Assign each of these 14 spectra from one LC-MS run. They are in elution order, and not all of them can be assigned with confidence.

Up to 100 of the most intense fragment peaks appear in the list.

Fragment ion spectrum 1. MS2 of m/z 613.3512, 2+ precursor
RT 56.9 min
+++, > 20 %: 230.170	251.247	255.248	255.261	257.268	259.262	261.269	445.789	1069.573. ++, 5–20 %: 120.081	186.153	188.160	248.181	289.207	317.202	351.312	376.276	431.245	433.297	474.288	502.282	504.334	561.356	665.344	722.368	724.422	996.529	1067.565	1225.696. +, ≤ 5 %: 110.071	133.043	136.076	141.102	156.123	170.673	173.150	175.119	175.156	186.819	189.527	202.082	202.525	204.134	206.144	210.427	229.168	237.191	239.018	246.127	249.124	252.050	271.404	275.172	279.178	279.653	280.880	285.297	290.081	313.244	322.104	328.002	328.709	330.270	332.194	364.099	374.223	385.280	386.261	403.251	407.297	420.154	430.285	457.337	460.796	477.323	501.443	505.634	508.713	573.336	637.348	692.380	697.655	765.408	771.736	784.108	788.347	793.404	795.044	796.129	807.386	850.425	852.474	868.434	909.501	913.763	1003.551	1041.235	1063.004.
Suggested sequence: (+229.16)-SGGAYGAGK(+229.16) (0.90)
Peak labels: 230.170 (intact tag), 1225.696 (precursor), 502.282 (b4), 722.368 (b6), 561.356 (y4), 474.288 (a4), 376.276 (y1), 433.297 (y2), 504.334 (y3), 724.422 (y5), 431.245 (b3), 289.207 (a1), 317.202 (b1), 665.344 (b5), 793.404 (b7), 637.348 (a5), 374.223 (b2), 850.425 (b8), 136.076 (Y immonium), 765.408 (a7), 909.501 (y8), 852.474 (y7), 403.251 (a3)

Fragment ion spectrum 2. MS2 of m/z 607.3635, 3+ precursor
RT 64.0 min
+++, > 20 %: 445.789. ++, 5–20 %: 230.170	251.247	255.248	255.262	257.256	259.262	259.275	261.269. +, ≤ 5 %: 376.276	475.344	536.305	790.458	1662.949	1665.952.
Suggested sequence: (+229.16)-K(+229.16)VSQEGEEVK(+229.16) (0.90)
Peak labels: 230.170 (intact tag), 376.276 (y1), 790.458 (y5), 475.344 (y2)

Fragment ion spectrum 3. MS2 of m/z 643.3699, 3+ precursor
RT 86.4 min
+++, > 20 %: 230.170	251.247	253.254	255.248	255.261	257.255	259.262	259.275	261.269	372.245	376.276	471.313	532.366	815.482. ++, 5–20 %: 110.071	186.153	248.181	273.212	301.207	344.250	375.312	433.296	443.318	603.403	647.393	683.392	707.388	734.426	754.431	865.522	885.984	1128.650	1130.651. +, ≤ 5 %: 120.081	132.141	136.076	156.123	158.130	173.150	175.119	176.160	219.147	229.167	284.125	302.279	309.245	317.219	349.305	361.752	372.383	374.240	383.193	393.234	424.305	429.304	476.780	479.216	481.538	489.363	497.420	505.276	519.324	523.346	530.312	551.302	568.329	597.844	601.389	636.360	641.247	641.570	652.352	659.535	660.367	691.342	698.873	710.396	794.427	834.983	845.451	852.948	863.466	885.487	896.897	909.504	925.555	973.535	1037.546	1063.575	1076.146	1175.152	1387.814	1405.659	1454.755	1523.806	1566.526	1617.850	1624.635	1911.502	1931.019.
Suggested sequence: (+229.16)-YK(+229.16)DSIESN(+0.98)GVK(+229.16) (0.90)
Peak labels: 230.170 (intact tag), 532.366 (y3), 376.276 (y1), 865.522 (b3), 647.393 (y4), 734.426 (y5), 1063.575 (y8), 863.466 (y6), 698.873 (b8++), 136.076 (Y immonium), 393.234 (b1), 476.780 (b4++), 845.451 (y6-H2O), 597.844 (b6++)

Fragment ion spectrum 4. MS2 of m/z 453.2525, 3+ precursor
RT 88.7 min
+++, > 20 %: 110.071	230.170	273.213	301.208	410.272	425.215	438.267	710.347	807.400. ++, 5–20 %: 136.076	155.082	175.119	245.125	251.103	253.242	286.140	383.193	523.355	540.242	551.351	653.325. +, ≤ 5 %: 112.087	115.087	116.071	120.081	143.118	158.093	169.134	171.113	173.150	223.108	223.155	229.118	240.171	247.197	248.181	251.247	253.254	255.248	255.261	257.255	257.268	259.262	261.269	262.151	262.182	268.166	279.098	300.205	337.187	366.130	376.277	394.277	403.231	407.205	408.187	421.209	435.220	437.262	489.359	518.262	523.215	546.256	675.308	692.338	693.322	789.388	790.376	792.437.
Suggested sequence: (+229.16)-AHIPGLDYSR (0.99)
Peak labels: 438.267 (b2), 301.208 (b1), 410.272 (a2), 710.347 (y6), 807.400 (y7), 425.215 (y3), 273.213 (a1), 110.071 (H immonium), 230.170 (intact tag), 155.082 (internal-PG), 175.119 (y1), 540.242 (y4), 383.193 (internal-PGLD), 245.125 (y2-NH3), 653.325 (y5), 136.076 (Y immonium), 251.103 (internal-YS), 286.140 (internal-GLD), 523.355 (a3), 551.351 (b3), 158.093 (y1-NH3), 408.187 (y3-NH3), 262.151 (y2), 171.113 (internal-GL), 268.166 (internal-IPG), 790.376 (y7-NH3), 143.118 (internal-GL-CO), 523.215 (y4-NH3), 693.322 (y6-NH3), 279.098 (internal-DY), 407.205 (y3-H2O), 223.108 (internal-YS-CO), 112.087 (R-NH3 immonium), 229.118 (internal-LD), 546.256 (internal-PGLDY), 692.338 (y6-H2O), 789.388 (y7-H2O), 366.130 (internal-DYS)

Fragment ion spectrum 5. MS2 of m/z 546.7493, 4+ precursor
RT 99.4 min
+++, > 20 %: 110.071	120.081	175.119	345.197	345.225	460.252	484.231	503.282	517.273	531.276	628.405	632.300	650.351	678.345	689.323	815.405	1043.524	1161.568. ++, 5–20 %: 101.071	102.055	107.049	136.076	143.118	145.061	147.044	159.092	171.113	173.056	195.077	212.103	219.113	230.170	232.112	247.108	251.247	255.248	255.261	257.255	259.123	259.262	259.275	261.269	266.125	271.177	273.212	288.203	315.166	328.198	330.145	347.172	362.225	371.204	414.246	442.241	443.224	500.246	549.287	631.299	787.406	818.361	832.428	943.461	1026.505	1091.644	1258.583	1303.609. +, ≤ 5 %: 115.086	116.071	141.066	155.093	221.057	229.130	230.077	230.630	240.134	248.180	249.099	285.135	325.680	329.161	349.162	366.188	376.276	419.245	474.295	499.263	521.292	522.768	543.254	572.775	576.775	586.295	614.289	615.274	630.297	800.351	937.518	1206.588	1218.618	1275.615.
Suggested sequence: (+229.16)-DWFHQM(+15.99)YNEGNGN(+0.98)GLR (0.90)
Peak labels: 345.225 (y3), 517.273 (y5), 678.345 (b3), 531.276 (b2), 345.197 (b1), 503.282 (a2), 175.119 (y1), 120.081 (F immonium), 110.071 (H immonium), 815.405 (b4), 460.252 (y4), 650.351 (a3), 943.461 (b5), 787.406 (a4), 230.170 (intact tag), 102.055 (E immonium), 173.056 (internal-GN(+0.98)), 443.224 (y4-NH3), 1026.505 (b6-CH4SO), 266.125 (internal-HQ), 159.092 (W immonium), 328.198 (y3-NH3), 1303.609 (b8-CH4SO), 145.061 (internal-GN(+0.98)-CO), 136.076 (Y immonium), 288.203 (y2), 143.118 (internal-GL-CO), 271.177 (y2-NH3), 442.241 (y4-H2O), 171.113 (internal-GL), 500.246 (y5-NH3), 101.071 (Q immonium), 230.630 (y4++), 800.351 (y8-NH3), 230.077 (internal-GN(+0.98)G), 614.289 (y6-NH3), 285.135 (internal-FH)

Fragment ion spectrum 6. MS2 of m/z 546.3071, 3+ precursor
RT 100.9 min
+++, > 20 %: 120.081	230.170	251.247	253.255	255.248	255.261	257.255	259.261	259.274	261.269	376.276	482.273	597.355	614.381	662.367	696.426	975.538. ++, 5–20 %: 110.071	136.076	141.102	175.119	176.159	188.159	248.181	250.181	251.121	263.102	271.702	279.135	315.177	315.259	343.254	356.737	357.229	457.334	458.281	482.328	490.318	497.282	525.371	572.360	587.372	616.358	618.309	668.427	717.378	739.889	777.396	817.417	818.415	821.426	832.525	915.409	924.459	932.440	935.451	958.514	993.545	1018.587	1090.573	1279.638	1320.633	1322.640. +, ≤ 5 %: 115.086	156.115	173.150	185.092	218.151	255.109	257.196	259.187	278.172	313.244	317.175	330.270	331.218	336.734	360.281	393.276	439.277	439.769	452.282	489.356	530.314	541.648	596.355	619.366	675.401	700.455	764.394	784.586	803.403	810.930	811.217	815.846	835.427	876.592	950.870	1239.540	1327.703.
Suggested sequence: (+229.16)-LRDVFDN(+0.98)GNK(+229.16) (0.99)
Peak labels: 597.355 (b3-NH3), 230.170 (intact tag), 120.081 (F immonium), 975.538 (b6), 614.381 (b3), 696.426 (b4-NH3), 376.276 (y1), 662.367 (y4), 777.396 (y5), 1090.573 (b7), 482.328 (b2-NH3), 343.254 (b1), 924.459 (y6), 490.318 (y2), 315.259 (a1), 357.229 (b4++), 958.514 (b6-NH3), 250.181 (b2++), 530.314 (y3-NH3)

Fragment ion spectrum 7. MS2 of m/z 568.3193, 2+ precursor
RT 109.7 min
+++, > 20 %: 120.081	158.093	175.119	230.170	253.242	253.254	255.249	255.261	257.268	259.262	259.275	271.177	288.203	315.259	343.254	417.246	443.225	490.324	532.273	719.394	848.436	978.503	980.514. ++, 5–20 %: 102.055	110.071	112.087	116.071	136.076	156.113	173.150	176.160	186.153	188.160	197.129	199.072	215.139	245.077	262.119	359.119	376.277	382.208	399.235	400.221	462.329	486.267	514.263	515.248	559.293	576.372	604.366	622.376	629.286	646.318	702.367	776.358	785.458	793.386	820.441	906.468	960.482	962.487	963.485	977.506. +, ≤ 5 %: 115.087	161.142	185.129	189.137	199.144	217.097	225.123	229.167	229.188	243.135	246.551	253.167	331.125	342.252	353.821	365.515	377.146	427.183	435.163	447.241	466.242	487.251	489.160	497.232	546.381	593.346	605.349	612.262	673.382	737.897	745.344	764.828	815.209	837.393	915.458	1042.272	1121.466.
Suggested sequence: (+229.16)-LFNN(+0.98)EIR (0.99)
Peak labels: 230.170 (intact tag), 288.203 (y2), 175.119 (y1), 719.394 (b4), 417.246 (y3), 343.254 (b1), 315.259 (a1), 848.436 (b5), 158.093 (y1-NH3), 490.324 (b2), 532.273 (y4), 120.081 (F immonium), 271.177 (y2-NH3), 604.366 (b3), 820.441 (a5), 793.386 (y6), 359.119 (internal-NN(+0.98)E), 102.055 (E immonium), 629.286 (y5-NH3), 399.235 (y3-H2O), 515.248 (y4-NH3), 702.367 (b4-NH3), 514.263 (y4-H2O), 112.087 (R-NH3 immonium), 462.329 (a2), 646.318 (y5), 576.372 (a3), 776.358 (y6-NH3), 400.221 (y3-NH3), 377.146 (internal-FNN(+0.98))

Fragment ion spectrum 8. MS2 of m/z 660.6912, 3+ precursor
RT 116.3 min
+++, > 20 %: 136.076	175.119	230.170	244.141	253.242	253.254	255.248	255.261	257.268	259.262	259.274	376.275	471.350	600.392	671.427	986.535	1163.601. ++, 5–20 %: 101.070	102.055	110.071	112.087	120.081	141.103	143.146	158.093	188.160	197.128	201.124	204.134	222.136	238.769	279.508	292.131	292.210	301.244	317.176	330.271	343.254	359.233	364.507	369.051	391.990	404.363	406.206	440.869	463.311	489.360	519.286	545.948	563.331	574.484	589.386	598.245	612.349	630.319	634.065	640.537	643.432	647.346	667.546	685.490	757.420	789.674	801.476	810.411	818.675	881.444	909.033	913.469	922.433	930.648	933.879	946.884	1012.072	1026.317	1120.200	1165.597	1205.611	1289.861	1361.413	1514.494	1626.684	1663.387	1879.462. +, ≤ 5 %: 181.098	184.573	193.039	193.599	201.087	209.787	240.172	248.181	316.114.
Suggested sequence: K(+229.16)LEAAEDIAYQLSGSR (0.99)
Peak labels: 230.170 (intact tag), 986.535 (b7), 600.392 (b3), 136.076 (Y immonium), 471.350 (b2), 175.119 (y1), 244.141 (y2-H2O), 671.427 (b4), 810.411 (y7), 881.444 (y8), 102.055 (E immonium), 330.271 (a1), 647.346 (y6), 519.286 (y5), 101.070 (Q immonium), 158.093 (y1-NH3), 406.206 (y4), 112.087 (R-NH3 immonium), 630.319 (y6-NH3), 643.432 (a4), 316.114 (internal-AED)

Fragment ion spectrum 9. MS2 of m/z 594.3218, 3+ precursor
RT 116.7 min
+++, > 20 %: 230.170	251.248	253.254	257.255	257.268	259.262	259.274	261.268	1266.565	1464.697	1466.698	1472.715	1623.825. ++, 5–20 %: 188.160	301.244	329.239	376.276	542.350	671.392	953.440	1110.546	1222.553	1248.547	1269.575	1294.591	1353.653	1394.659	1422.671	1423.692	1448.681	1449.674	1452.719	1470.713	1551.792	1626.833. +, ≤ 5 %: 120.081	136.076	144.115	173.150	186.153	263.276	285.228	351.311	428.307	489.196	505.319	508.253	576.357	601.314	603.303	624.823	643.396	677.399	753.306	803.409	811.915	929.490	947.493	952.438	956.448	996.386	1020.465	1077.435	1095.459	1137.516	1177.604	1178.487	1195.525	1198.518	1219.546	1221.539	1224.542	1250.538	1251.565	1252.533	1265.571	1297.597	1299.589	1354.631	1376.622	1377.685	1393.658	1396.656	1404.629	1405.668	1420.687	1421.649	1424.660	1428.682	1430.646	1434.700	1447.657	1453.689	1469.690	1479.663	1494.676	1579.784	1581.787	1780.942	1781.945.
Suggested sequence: unassigned

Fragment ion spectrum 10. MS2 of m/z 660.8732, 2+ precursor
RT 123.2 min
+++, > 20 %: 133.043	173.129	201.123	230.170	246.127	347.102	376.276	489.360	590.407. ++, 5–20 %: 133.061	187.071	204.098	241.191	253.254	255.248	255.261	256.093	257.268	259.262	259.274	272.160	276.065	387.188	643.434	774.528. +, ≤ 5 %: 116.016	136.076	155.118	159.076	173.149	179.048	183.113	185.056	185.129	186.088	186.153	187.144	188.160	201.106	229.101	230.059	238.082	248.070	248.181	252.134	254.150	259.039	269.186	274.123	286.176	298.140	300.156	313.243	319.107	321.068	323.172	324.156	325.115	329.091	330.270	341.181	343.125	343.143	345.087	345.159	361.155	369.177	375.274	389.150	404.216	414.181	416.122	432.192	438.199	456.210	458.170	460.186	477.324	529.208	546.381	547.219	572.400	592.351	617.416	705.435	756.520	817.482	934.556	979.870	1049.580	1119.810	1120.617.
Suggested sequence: SIADC(+57.02)IATLK(+229.16) (0.99)
Peak labels: 173.129 (a2), 376.276 (y1), 590.407 (y3), 201.123 (b2), 230.170 (intact tag), 489.360 (y2), 347.102 (internal-ADC(+57.02)), 133.043 (C(cam) immonium), 246.127 (internal-C(+57.02)I-CO), 276.065 (internal-DC(+57.02)), 774.528 (y5), 272.160 (b3), 187.071 (internal-AD), 643.434 (y4-H2O), 387.188 (b4), 369.177 (b4-H2O), 159.076 (internal-AD-CO), 248.070 (internal-DC(+57.02)-CO), 934.556 (y6), 300.156 (internal-IAD), 274.123 (internal-C(+57.02)I), 185.129 (internal-IA), 254.150 (b3-H2O), 345.159 (internal-C(+57.02)IA), 1120.617 (y8), 389.150 (internal-DC(+57.02)I), 183.113 (b2-H2O), 547.219 (b5), 1049.580 (y7), 529.208 (b5-H2O), 460.186 (internal-IADC(+57.02)), 572.400 (y3-H2O), 756.520 (y5-H2O), 286.176 (internal-IAT)

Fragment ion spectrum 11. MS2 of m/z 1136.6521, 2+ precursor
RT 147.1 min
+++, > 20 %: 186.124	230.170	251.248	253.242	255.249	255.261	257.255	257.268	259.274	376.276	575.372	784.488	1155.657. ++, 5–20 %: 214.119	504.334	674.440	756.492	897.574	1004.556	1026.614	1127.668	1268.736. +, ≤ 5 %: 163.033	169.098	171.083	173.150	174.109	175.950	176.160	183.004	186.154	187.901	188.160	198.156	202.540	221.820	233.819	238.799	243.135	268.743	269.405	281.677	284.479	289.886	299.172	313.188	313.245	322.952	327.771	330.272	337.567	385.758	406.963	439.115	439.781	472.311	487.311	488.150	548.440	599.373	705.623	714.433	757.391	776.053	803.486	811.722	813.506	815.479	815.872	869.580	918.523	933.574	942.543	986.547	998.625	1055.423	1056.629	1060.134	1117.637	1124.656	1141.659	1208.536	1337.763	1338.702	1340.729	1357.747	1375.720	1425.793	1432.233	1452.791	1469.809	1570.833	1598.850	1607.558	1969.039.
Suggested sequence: NVVNK(+229.16)LEEISNEVAQK(+229.16) (0.99)
Peak labels: 230.170 (intact tag), 186.124 (a2), 376.276 (y1), 1155.657 (b8), 575.372 (y3), 784.488 (b5), 756.492 (a5), 214.119 (b2), 504.334 (y2), 897.574 (b6), 1026.614 (b7), 674.440 (y4), 1127.668 (a8), 1268.736 (b9), 1004.556 (y7), 313.188 (b3), 1375.720 (y10), 487.311 (y2-NH3), 1598.850 (b12), 998.625 (a7), 1452.791 (b11-NH3), 714.433 (internal-NK(+229.16)LE), 986.547 (y7-H2O), 1337.763 (b10-H2O), 869.580 (a6), 1469.809 (b11), 1117.637 (y8), 803.486 (y5), 299.172 (internal-VAQ)

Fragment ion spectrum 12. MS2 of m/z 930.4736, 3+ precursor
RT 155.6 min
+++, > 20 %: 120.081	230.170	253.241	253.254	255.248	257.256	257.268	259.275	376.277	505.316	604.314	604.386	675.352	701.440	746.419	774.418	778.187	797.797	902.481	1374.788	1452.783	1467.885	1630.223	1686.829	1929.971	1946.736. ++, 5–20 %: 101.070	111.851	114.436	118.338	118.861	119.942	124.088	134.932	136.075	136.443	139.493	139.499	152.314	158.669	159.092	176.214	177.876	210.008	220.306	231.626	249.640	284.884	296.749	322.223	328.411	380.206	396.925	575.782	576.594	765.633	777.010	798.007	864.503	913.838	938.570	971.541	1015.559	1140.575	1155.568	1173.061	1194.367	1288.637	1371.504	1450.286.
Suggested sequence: (+229.16)-TASDAVQIFGGN(+0.98)GFNSEYPVEK(+229.16) (0.80) / (+229.16)-TASDAVQIFGGNGFN(+0.98)SEYPVEK(+229.16) (0.10)
Peak labels (top candidate): 902.481 (b7), 675.352 (b5), 701.440 (y4), 230.170 (intact tag), 376.277 (y1), 604.314 (b4), 774.418 (b6), 120.081 (F immonium), 505.316 (y2), 604.386 (y3), 1015.559 (b8), 864.503 (y5), 101.070 (Q immonium), 136.075 (Y immonium)

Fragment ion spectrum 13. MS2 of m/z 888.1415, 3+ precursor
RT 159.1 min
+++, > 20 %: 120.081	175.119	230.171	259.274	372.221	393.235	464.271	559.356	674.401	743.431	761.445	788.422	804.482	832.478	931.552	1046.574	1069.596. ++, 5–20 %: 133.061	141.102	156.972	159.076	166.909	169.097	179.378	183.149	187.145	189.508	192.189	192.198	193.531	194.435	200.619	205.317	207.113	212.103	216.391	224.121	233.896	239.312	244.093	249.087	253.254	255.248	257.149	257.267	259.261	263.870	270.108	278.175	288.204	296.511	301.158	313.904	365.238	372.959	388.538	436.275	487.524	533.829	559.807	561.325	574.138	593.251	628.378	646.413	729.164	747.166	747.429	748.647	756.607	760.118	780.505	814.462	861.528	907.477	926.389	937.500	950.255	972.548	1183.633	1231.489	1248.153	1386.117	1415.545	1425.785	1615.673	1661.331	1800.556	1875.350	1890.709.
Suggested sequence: (+229.16)-YAPISAVDQASFNPALNN(+0.98)AVTLR (0.90) / (+229.16)-YAPISAVDQASFNPALN(+0.98)NAVTLR (0.05)
Peak labels (top candidate): 559.356 (y5), 832.478 (b6), 464.271 (b2), 1069.596 (y10), 761.445 (b5), 674.401 (b4), 1046.574 (b8), 931.552 (b7), 743.431 (b5-H2O), 175.119 (y1), 393.235 (b1), 230.171 (intact tag), 120.081 (F immonium), 372.221 (y3-NH3), 804.482 (a6), 788.422 (y7), 1183.633 (y11), 814.462 (b6-H2O), 646.413 (a4), 244.093 (internal-DQ), 141.102 (internal-AP-CO), 169.097 (internal-AP), 365.238 (a1), 972.548 (y9), 561.325 (b3), 159.076 (internal-SA), 212.103 (internal-NP), 436.275 (a2), 288.204 (y2)

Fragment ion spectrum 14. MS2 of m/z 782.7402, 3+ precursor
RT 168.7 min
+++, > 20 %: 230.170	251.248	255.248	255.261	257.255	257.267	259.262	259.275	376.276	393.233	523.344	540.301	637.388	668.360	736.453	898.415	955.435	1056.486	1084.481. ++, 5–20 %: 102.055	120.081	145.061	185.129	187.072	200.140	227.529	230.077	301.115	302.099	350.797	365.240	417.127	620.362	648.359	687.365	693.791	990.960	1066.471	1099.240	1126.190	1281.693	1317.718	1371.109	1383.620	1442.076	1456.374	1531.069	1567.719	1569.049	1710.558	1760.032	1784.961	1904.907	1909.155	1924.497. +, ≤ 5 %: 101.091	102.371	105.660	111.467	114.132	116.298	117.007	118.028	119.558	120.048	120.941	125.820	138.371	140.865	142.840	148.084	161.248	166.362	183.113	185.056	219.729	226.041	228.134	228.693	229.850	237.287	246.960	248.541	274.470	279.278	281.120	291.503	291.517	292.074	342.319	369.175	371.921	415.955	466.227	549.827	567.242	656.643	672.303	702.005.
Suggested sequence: (+229.16)-YFQDN(+0.98)GELADNLVNFK(+229.16) (0.98)
Peak labels: 1084.481 (b7), 637.388 (y3), 230.170 (intact tag), 955.435 (b6), 376.276 (y1), 523.344 (y2), 898.415 (b5), 1056.486 (a7), 668.360 (b3), 736.453 (y4), 540.301 (b2), 393.233 (b1), 365.240 (a1), 620.362 (y3-NH3), 187.072 (internal-GE), 230.077 (internal-DN), 301.115 (internal-ADN), 417.127 (internal-DN(+0.98)GE), 302.099 (internal-N(+0.98)GE), 1383.620 (b10), 185.129 (internal-LA), 120.081 (F immonium), 200.140 (internal-NL-CO), 1066.471 (b7-H2O), 102.055 (E immonium), 228.134 (internal-NL)

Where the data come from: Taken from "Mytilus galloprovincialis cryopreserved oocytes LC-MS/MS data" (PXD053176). In terms of species, the sample is from Mytilus galloprovincialis. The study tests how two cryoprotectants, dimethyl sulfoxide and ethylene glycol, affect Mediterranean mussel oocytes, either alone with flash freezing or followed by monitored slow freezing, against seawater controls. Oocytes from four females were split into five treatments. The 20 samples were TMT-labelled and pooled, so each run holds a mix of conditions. Conditions of this sample: material: oocytes; multiplexed conditions: seawater control, DMSO 1.5 M, ethylene glycol 1.5 M, each cryoprotectant with flash freezing or monitored slow freezing; fraction: 4. Enzyme used for proteolysis: trypsin. These spectra were measured on LTQ Orbitrap Elite.